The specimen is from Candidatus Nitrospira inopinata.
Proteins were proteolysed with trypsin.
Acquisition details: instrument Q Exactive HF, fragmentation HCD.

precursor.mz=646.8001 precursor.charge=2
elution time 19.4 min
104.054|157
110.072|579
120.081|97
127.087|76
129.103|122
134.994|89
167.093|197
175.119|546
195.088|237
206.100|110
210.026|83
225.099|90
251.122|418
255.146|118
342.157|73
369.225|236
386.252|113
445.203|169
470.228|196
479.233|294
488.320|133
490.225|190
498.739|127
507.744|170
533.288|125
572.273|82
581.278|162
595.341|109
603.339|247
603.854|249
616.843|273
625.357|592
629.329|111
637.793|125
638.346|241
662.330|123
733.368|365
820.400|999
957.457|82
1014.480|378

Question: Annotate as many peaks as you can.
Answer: 820.400 y7, 110.072 Imm-H, 175.119 y1, 251.122 a2, 1014.480 y9, 733.368 y6, 479.233 y8++, 195.088 GH internal, 167.093 GH-CO internal, 470.228 y8-H2O++, 507.744 y9++, 581.278 y10++, 104.054 Imm-M, 498.739 y9-H2O++, 637.793 prec-H2O++, 533.288 y4, 662.330 y5, 120.081 Imm-F, 225.099 HS internal, 572.273 y10-H2O++, 957.457 y8, 342.157 FGH internal

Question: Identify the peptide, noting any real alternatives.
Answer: MFGHSAEQMVR (confidence 0.99)